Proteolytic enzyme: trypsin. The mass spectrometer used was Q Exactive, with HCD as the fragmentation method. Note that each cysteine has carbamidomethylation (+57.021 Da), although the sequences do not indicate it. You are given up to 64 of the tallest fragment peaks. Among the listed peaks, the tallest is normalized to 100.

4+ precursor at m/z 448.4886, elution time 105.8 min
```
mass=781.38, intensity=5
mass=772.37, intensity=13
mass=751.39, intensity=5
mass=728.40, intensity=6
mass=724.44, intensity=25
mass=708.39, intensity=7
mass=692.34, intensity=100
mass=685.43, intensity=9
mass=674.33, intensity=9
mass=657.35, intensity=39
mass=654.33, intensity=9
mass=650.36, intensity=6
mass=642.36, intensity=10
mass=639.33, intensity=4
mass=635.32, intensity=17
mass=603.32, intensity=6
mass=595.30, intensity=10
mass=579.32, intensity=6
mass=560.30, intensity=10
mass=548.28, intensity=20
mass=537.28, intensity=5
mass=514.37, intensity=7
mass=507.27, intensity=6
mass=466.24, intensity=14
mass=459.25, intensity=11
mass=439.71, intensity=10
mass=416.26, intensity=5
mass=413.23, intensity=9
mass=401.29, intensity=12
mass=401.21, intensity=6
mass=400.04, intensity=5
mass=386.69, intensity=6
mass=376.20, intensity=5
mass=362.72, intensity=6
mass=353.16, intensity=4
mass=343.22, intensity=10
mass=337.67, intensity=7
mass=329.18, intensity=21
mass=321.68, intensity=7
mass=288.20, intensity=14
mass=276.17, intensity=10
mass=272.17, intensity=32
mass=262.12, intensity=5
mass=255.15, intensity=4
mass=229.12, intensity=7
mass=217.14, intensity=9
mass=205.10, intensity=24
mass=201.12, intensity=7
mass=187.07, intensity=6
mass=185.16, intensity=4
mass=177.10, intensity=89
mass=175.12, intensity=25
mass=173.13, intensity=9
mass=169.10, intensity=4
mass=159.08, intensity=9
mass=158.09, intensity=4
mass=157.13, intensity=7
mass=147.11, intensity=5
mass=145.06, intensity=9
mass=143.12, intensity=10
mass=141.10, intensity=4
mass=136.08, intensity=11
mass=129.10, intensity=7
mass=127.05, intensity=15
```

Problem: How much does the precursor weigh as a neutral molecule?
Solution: First m/z − 1.00728, then × 4: 1789.925 Da.

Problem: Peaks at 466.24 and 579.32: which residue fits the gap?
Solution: With a residue mass of 113.08, leucine or isoleucine (L/I) matches the gap of 113.08.

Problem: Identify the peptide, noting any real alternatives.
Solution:
1. LSGHAIAQGAIDPTFHR, near certain, 99%

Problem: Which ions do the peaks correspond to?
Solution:
| m/z | ion |
|---|---|
| 158.09 | y(1)-NH3+ |
| 173.13 | a(2)+ |
| 175.12 | y(1)+ |
| 201.12 | b(2)+ |
| 329.18 | y(5)++ |
| 353.16 | int. SGHA |
| 386.69 | y(6)++ |
| 459.25 | y(3)+ |
| 466.24 | b(5)+ |
| 507.27 | y(9)++ |
| 560.30 | y(4)+ |
| 579.32 | b(6)+ |
| 639.33 | y(5)-H2O+ |
| 650.36 | b(7)+ |
| 657.35 | y(5)+ |
| 772.37 | y(6)+ |

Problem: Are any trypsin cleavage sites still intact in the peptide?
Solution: Missed cleavages: none.

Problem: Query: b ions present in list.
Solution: b2, b5, b6 and b7.

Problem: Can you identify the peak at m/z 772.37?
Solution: At m/z 772.37: y(6)+, corresponding to the last 6 residues (DPTFHR), charge 1+.

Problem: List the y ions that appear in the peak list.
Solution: y1, y3, y4, y5, y6 and y9.